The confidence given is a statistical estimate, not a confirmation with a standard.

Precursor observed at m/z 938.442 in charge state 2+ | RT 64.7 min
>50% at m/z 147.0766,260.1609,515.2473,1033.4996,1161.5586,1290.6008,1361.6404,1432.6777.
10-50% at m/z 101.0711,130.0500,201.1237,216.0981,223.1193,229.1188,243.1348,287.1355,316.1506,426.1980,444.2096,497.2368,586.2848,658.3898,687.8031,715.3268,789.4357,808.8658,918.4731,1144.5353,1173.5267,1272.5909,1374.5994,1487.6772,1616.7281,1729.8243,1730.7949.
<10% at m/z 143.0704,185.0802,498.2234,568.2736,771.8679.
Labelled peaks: [(147.0766, "y1"), (260.1609, "y2"), (658.3898, "y5"), (789.4357, "y6"), (918.4731, "y7"), (1033.4996, "y8"), (1161.5586, "y9"), (1290.6008, "y10"), (1361.6404, "y11"), (1432.6777, "y12"), (229.1188, "b2"), (316.1506, "b3"), (444.2096, "b4"), (515.2473, "b5"), (586.2848, "b6"), (715.3268, "b7"), (1374.5994, "b12"), (687.8031, "b12 2+"), (1487.6772, "b13"), (1616.7281, "b14"), (808.8658, "b14 2+"), (1729.8243, "b15"), (130.0500, "y1-NH3"), (243.1348, "y2-NH3"), (1144.5353, "y9-NH3"), (1272.5909, "y10-H2O"), (771.8679, "y13-H2O 2+"), (426.1980, "b4-H2O"), (497.2368, "b5-H2O"), (498.2234, "b5-NH3"), (568.2736, "b6-H2O"), (201.1237, "a2"), (216.0981, "int(SQ)"), (287.1355, "int(SQA)"), (101.0711, "Q immonium")]
Sequences that fit:
1. DLSQAAEQDEMRLELQ: 99%
Modifications: none
Calculated monoisotopic mass: 1874.8680 Da
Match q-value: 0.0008
Taxon: Homo sapiens
Observed mass: 1874.869 Da

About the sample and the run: The sample is from Homo sapiens. Recorded for this sample: genotype: wild type. Undigested sample; no protease applied. The peptides were measured on Orbitrap Exploris 480.